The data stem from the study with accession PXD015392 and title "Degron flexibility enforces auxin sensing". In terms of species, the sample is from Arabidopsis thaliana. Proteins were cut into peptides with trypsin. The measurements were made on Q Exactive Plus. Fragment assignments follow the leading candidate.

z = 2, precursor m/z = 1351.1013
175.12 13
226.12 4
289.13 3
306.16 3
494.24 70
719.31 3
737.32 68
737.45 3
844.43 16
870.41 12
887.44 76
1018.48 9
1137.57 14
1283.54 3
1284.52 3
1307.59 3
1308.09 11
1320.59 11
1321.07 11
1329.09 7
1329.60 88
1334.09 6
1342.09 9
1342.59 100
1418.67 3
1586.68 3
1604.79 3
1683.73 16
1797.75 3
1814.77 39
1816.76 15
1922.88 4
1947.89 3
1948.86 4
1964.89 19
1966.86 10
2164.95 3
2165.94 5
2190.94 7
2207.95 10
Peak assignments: 175.12 -> y1, 306.16 -> y2, 494.24 -> y4, 737.32 -> y6, 1283.54 -> y10, 1586.68 -> y13, 1683.73 -> y14, 1814.77 -> y15, 887.44 -> b8, 1018.48 -> b9, 1418.67 -> b13, 1604.79 -> b14, 1964.89 -> b17, 2207.95 -> b19, 289.13 -> y2-NH3, 719.31 -> y6-H2O, 1797.75 -> y15-NH3, 226.12 -> b2-H2O, 870.41 -> b8-NH3, 1947.89 -> b17-NH3, 2190.94 -> b19-NH3, 1342.09 -> p-H2O++, 1342.59 -> p-NH3++
Proposed peptides:
1. [Carbamyl]-TVAGPRFDMPGFVWNMDQDSTMR | speculative
Neutral mass: 2700.188 Da